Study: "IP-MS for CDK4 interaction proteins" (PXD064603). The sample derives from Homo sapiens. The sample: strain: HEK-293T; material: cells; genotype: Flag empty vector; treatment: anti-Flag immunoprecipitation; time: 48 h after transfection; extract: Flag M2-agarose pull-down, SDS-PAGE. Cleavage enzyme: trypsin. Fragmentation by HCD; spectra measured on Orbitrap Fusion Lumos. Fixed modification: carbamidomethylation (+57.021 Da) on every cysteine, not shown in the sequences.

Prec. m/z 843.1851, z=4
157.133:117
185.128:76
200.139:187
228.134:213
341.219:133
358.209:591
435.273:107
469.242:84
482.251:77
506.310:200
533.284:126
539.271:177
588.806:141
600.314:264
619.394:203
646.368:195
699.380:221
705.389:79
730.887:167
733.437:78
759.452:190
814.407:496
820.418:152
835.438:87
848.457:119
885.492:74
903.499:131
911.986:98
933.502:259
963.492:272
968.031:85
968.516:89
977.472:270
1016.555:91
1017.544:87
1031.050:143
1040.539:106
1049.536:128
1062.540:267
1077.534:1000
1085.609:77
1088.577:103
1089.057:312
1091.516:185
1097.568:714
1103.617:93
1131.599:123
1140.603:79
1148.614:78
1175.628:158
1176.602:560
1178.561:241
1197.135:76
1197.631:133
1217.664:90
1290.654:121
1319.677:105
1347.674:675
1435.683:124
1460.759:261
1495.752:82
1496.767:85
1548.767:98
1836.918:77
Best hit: AIIHAINDDNVPGLQHLLGSLSNYDVNQPNK
Estimated probability: 99%
PTMs: none; Chemical formula: C147H233N43O48; Monoisotopic mass: 3368.7113 Da; Precursor mass error: -0.0 ppm; Share of listed intensity explained: 68%; Cleavages seen: 17 of 30; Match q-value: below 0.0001; Protein match: Death-associated protein kinase 1 (DAPK1, P53355); Taxon: Homo sapiens
Labelled peaks: 157.133 -> a2, 185.128 -> b2, 200.139 -> internal-IN-CO, 228.134 -> internal-IN, 358.209 -> y3, 435.273 -> b4, 469.242 -> y4-NH3, 482.251 -> b9++, 506.310 -> b5, 533.284 -> internal-PGLQH, 539.271 -> b10++, 588.806 -> b11++, 600.314 -> y5, 619.394 -> b6, 646.368 -> internal-PGLQHL, 699.380 -> y6, 733.437 -> b7, 814.407 -> y7, 848.457 -> b8, 963.492 -> b9, 968.031 -> b18++, 977.472 -> y8, 1031.050 -> b20-H2O++, 1040.539 -> y19-NH3++, 1049.536 -> a10, 1062.540 -> y29+++, 1077.534 -> b10, 1089.057 -> y20-NH3++, 1091.516 -> y9, 1097.568 -> y20++, 1131.599 -> b22-NH3++, 1148.614 -> a11, 1176.602 -> b11, 1197.135 -> b23++, 1197.631 -> b23++ iso1, 1435.683 -> y13, 1548.767 -> y14